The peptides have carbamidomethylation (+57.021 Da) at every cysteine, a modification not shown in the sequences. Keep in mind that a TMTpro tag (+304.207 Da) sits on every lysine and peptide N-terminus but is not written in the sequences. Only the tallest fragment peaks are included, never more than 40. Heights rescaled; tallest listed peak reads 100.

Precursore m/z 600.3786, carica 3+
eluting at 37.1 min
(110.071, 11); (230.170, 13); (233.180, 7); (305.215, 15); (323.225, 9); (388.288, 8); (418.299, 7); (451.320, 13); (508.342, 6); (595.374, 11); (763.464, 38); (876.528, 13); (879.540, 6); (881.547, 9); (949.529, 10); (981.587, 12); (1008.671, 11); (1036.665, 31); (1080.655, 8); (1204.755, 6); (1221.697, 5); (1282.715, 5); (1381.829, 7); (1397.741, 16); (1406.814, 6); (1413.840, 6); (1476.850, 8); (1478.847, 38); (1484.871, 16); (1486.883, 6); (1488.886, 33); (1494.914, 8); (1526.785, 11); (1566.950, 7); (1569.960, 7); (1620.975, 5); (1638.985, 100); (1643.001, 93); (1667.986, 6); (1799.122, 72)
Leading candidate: LKGEPASGK
Confidence: almost certain
Modifications: only the fixed ones
Error: +0.3 ppm
Share of listed intensity explained: 32%
Bonds covered: 6 of 8
Observed mass: 1798.114 Da
Order taken from the database: G3-E4, P5-A6
Annotation: whole tag 305.215; b1+ 418.299; y1+ 451.320; y2+ 508.342; y3+ 595.374; y5+ 763.464; y7+ 949.529; a4+ 1008.671; b4+ 1036.665; b6+ 1204.755; y8+ 1381.829; precursor+ 1799.122

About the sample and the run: The specimen is from Rattus norvegicus. Conditions of this sample: material: hippocampus; time: young adult (8 weeks old at start); tmt mix: ethanol gavage and water gavage rats; fraction: 14. The peptides come from proteins digested with trypsin. The measurements were made on Q Exactive HF.